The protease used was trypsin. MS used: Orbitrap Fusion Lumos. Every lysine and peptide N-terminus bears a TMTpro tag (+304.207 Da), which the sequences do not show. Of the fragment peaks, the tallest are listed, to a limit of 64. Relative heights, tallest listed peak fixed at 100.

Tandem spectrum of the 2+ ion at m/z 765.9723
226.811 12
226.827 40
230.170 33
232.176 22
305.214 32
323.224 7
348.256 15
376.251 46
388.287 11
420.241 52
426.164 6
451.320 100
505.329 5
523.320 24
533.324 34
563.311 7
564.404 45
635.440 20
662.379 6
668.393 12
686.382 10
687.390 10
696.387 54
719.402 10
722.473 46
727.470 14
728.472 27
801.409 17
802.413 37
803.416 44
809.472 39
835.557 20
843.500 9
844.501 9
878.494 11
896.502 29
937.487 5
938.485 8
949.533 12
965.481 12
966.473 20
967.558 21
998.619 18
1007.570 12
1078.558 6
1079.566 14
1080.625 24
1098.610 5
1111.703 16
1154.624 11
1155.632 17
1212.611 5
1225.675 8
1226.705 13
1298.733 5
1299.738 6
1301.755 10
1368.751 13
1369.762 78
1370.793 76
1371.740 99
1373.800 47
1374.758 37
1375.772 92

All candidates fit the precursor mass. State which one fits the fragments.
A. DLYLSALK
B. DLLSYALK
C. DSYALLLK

(A)

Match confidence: almost certain
Matched peaks: cleaved tag at 305.214, b1 at 420.241, y1 at 451.320, a2 at 505.329, b2 at 533.324, y2 at 564.404, y3 at 635.440, a3 at 668.393, b3 at 696.387, y4 at 722.473, b4 at 809.472, y5 at 835.557, b5-H2O at 878.494, b5 at 896.502, b6-H2O at 949.533, y6 at 998.619, b7 at 1080.625, y7 at 1111.703